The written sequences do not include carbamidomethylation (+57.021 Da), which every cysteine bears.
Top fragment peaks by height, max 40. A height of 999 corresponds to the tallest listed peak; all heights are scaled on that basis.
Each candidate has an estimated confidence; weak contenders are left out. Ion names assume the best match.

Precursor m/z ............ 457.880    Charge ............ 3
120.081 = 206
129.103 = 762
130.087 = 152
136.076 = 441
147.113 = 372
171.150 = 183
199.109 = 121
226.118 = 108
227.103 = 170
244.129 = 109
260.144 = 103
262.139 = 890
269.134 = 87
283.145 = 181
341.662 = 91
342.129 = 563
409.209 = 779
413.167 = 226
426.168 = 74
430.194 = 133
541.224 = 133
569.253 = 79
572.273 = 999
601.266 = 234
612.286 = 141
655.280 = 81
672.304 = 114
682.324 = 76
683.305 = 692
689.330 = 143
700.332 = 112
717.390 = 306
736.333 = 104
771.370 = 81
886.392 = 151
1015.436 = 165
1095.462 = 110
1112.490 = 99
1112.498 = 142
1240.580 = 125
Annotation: y1 +K (147.11), y2 +D (262.14), y3 +F (409.21), y4 +Y (572.27), y5 +Q (700.33), y6 +A (771.37), y7 +D (886.39), y8 +E (1015.44), y9 +P (1112.49), y10 +K (1240.58), b2 +MK (260.14), b5 +PED (601.27), b6 +A (672.30), y1-H2O (129.10), y1-NH3 (130.09), y2-H2O (244.13), y5-H2O (682.32), y5-NH3 (683.31), y5-H2O++ (341.66), y9-NH3 (1095.46), y10-NH3++ (612.29), b6-NH3 (655.28), int(PE-CO) (199.11), int(PE) (227.10), int(PED) (342.13), int(PEDA) (413.17), int(YFD) (426.17), int(PEDAQ) (541.22), imm. F (120.08), imm. Y (136.08)
Best match: MKPEDAQYFDK
Confidence: near certain
Modifications: none; Formula: C61H90N14O20S; Calculated monoisotopic mass: 1370.6177 Da; Share of listed intensity explained: 85%

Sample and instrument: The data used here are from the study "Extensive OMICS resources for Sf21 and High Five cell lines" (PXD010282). Species in the dataset: Spodoptera frugiperda and Trichoplusia ni. Sample details: strain: High Five; material: cells; extract: tryptic peptides, high pH reversed-phase prefractionated; method: MaxQuant Andromeda peak list, HCD FTMS. Protease: trypsin. Fragment m/z values are singly charged equivalents where a charge could be assigned, and as recorded otherwise.